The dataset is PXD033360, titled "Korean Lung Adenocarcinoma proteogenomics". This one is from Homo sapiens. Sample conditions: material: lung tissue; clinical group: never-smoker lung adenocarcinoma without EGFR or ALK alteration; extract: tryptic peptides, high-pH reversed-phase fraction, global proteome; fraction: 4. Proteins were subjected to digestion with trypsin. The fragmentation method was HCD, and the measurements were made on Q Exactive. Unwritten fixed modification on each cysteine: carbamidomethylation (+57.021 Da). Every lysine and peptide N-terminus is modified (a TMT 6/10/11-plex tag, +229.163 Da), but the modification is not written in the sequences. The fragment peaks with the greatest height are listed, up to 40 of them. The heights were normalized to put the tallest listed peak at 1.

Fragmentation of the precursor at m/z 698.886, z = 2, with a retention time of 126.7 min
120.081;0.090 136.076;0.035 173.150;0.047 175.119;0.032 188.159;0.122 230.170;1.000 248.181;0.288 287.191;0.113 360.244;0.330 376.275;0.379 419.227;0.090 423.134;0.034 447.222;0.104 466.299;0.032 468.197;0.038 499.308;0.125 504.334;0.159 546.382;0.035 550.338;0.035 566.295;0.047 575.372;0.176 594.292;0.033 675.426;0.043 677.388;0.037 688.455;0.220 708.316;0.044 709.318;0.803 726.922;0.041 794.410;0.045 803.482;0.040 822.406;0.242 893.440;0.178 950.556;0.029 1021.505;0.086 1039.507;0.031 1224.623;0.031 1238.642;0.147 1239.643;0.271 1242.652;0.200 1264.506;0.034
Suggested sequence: GCFDLAQK, 99%
Elemental formula: C56[13C]8H103N13[15N]2O17S | Backbone bonds with an ion: 7 of 7 | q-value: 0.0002 | Protein match: Regulator of G-protein signaling 3 (RGS3, P49796) | Residues: 1158-1165 | Measured neutral mass: 1395.757 Da | Residues whose order the peaks leave open: none
Annotation:
120.081;0.090(immonium F) 136.076;0.035(unknown) 173.150;0.047(unknown) 175.119;0.032(unknown) 188.159;0.122(unknown) 230.170;1.000(cleaved tag) 248.181;0.288(unknown) 287.191;0.113(b1) 360.244;0.330(unknown) 376.275;0.379(y1) 419.227;0.090(a2) 423.134;0.034(internal CFD) 447.222;0.104(b2) 466.299;0.032(unknown) 468.197;0.038(unknown) 499.308;0.125(unknown) 504.334;0.159(y2) 546.382;0.035(unknown) 550.338;0.035(unknown) 566.295;0.047(a3) 575.372;0.176(y3) 594.292;0.033(b3) 675.426;0.043(unknown) 677.388;0.037(unknown) 688.455;0.220(y4) 708.316;0.044(unknown) 709.318;0.803(b4) 726.922;0.041(unknown) 794.410;0.045(a5) 803.482;0.040(y5) 822.406;0.242(b5) 893.440;0.178(b6) 950.556;0.029(y6) 1021.505;0.086(b7) 1039.507;0.031(unknown) 1224.623;0.031(unknown) 1238.642;0.147(unknown) 1239.643;0.271(unknown) 1242.652;0.200(unknown) 1264.506;0.034(unknown)